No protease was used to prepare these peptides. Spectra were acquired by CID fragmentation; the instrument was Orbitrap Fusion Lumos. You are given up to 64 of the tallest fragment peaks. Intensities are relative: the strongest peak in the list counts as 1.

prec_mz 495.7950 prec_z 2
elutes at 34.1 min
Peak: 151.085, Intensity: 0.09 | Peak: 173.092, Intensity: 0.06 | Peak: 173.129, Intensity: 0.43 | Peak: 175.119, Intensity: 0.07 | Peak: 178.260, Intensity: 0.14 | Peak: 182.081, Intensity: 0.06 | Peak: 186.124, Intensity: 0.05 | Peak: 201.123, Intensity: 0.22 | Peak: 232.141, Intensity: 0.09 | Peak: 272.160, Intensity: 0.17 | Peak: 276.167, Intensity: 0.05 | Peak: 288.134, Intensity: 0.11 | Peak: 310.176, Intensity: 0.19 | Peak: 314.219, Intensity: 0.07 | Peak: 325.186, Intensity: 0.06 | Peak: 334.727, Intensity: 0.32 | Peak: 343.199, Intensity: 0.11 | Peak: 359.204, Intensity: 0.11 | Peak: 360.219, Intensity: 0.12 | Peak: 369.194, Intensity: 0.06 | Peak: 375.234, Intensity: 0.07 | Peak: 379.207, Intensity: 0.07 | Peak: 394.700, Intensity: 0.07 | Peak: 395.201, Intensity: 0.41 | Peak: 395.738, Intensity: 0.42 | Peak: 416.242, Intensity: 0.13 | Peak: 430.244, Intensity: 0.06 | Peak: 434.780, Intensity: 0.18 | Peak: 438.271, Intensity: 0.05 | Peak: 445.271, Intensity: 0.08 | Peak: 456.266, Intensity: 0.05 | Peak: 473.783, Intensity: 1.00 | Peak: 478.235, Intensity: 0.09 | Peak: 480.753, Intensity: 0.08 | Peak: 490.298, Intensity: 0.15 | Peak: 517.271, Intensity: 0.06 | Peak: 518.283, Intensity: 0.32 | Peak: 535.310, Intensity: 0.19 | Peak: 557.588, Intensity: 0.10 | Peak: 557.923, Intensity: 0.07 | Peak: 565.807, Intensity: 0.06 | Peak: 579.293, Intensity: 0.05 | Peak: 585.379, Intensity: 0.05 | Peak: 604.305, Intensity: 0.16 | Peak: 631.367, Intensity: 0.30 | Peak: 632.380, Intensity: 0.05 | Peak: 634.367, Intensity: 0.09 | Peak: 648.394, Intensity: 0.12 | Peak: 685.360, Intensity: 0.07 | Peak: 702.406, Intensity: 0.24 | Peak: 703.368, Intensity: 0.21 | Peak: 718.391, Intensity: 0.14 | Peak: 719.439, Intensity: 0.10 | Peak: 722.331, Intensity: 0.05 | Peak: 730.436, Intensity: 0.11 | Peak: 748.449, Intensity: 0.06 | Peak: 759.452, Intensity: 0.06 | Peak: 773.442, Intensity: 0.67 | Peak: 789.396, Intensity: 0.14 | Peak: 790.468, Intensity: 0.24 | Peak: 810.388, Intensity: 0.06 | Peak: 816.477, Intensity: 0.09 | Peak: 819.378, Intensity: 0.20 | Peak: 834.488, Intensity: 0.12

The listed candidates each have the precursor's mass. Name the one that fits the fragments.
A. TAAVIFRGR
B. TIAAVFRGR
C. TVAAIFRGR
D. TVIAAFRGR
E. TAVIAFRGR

Candidate C, TVAAIFRGR. b and y ions matched to peaks: 9 for A, 7 for B, 13 for C, 9 for D and 10 for E.

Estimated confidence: confident
Peak identities:
ion	m/z
y1	175.119
y2	232.141
y4	535.310
y5	648.394
y6++	360.219
y7	790.468
y7++	395.738
y8++	445.271
b2	201.123
b3	272.160
b4	343.199
b7	759.452
b8	816.477
y4-NH3	518.283
y5-NH3	631.367
y6-NH3	702.406
y7-NH3	773.442
b4-H2O	325.186
b5-H2O	438.271
a2	173.129